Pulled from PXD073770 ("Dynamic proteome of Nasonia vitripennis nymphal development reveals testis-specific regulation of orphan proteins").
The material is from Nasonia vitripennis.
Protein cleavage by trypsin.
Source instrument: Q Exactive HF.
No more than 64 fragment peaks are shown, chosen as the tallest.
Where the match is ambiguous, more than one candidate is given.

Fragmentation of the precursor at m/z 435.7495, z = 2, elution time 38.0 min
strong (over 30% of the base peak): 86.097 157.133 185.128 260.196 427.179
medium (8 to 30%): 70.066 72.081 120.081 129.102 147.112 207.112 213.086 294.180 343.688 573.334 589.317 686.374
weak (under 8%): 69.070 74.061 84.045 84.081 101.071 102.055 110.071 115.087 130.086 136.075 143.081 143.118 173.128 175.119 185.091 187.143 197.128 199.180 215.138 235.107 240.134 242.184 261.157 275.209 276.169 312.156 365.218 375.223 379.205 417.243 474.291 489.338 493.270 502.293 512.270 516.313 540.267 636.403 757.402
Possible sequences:
  IAPDVDLK - 99%
Mods: none
Monoisotopic mass: 869.4858 Da
Error: -1.6 ppm
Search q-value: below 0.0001
Residues the ladder does not order: none
Marked peaks:
ion	m/z
imm P	70.066
imm V	72.081
imm K-17	84.081
imm L/I	86.097
y1-18	129.102
y1-17	130.086
y1	147.112
a2	157.133
int. PD-28	185.091
b2	185.128
int. PD	213.086
y2-18	242.184
y2	260.196
int. PDV	312.156
y6^2	343.688
y3	375.223
y7^2	379.205
int. PDVD	427.179
y4	474.291
int. PDVDL	540.267
y5	589.317
y6	686.374
y7	757.402